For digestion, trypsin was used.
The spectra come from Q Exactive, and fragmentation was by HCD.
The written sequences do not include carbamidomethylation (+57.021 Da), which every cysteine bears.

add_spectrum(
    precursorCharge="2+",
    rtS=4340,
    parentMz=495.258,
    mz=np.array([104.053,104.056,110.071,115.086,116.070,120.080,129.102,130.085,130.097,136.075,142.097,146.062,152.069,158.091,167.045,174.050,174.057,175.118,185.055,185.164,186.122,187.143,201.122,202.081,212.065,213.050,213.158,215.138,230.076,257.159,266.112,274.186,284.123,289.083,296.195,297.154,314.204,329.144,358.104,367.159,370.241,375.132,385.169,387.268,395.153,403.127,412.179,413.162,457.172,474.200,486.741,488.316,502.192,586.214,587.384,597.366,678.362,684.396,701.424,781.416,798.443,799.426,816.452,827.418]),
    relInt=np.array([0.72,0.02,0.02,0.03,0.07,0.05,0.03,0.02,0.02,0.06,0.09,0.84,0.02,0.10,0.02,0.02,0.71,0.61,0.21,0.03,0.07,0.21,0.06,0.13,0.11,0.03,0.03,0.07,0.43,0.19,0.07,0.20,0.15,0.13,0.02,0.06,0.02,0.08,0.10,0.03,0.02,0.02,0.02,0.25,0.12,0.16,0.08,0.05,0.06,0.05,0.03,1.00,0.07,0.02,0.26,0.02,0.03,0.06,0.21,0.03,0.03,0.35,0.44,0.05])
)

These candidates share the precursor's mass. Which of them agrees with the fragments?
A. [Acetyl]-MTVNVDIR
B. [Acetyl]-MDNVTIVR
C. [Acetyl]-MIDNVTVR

Answer B: [Acetyl]-MDNVTIVR. Count the b and y ions that match: 3 for A, 11 for B and 4 for C.

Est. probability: 99%
Assignments:
m/z 104.053: imm M
m/z 146.062: a1
m/z 158.091: y1-17
m/z 174.057: b1
m/z 175.118: y1
m/z 185.164: IV-28 internal
m/z 187.143: TI-28 internal
m/z 201.122: VT internal
m/z 202.081: DN-28 internal
m/z 213.158: IV internal
m/z 215.138: TI internal
m/z 230.076: DN internal
m/z 257.159: y2-17
m/z 274.186: y2
m/z 289.083: b2
m/z 296.195: VTI-18 internal
m/z 314.204: VTI internal
m/z 329.144: DNV internal
m/z 370.241: y3-17
m/z 375.132: a3
m/z 387.268: y3
m/z 403.127: b3
m/z 474.200: a4
m/z 486.741: p-17(2+)
m/z 488.316: y4
m/z 502.192: b4
m/z 586.214: b5-17
m/z 587.384: y5
m/z 684.396: y6-17
m/z 701.424: y6
m/z 798.443: y7-18
m/z 799.426: y7-17
m/z 816.452: y7